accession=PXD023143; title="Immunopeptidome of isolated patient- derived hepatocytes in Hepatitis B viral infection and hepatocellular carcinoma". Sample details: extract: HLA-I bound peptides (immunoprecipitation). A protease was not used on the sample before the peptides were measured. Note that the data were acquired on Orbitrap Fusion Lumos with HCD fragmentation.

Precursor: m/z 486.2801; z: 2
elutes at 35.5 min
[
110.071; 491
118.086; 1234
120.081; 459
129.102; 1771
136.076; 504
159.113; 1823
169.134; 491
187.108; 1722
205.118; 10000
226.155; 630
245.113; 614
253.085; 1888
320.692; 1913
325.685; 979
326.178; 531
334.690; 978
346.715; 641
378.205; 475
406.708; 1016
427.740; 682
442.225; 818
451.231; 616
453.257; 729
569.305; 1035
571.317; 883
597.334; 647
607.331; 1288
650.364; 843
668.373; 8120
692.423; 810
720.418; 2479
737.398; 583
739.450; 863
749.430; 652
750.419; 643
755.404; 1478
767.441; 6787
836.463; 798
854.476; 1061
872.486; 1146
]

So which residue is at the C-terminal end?
V, valine.

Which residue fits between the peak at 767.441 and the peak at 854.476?
Spacing 87.035 -> serine (S), residue mass 87.032.

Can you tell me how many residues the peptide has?
It contains 10 residues.

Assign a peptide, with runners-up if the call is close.
  VPKGNTAVSV [confident, 99%]

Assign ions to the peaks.
118.086 = y1, 169.134 = a2, 187.108 = y2-H2O, 205.118 = y2, 226.155 = int(PK), 325.685 = b7-H2O++, 326.178 = b7-NH3++, 334.690 = b7++, 427.740 = b9++, 569.305 = int(PKGNTA), 597.334 = b6, 650.364 = b7-H2O, 668.373 = b7, 739.450 = a8, 749.430 = b8-H2O, 750.419 = b8-NH3, 767.441 = b8, 836.463 = b9-H2O, 854.476 = b9, 872.486 = y9